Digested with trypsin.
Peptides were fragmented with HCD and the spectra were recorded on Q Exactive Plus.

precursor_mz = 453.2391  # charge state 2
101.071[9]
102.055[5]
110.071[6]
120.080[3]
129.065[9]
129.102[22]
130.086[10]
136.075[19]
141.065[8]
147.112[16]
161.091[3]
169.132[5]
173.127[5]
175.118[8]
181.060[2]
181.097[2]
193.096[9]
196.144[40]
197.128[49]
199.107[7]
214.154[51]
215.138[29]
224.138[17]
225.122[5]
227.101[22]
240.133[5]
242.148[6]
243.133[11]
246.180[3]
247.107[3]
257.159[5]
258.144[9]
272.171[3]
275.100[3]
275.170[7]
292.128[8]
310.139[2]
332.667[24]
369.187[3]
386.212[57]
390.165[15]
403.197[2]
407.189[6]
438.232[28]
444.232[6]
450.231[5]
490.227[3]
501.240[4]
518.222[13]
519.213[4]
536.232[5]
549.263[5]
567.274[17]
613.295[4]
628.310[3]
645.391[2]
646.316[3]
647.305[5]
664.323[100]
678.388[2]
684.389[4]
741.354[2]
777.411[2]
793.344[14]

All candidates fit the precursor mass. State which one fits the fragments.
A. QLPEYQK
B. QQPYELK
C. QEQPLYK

Answer: A
How many b and y ions match? 8 for A, 2 for B and 2 for C.

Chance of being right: 99%
Fragment annotation: a(1) 101.071; E immonium 102.055; y(1)-H2O 129.102; y(1)-NH3 130.086; Y immonium 136.075; y(1) 147.112; PE-CO internal 199.107; a(2) 214.154; b(2)-H2O 224.138; b(2)-NH3 225.122; PE internal 227.101; b(2) 242.148; y(2)-H2O 257.159; y(2)-NH3 258.144; y(2) 275.170; YQ internal 292.128; y(5)++ 332.667; PEY internal 390.165; y(3) 438.232; precursor-H2O++ 444.232; b(4)-H2O 450.231; PEYQ internal 518.222; y(4)-H2O 549.263; y(4) 567.274; b(5)-H2O 613.295; y(5)-H2O 646.316; y(5)-NH3 647.305; y(5) 664.323; b(6)-H2O 741.354; y(6) 777.411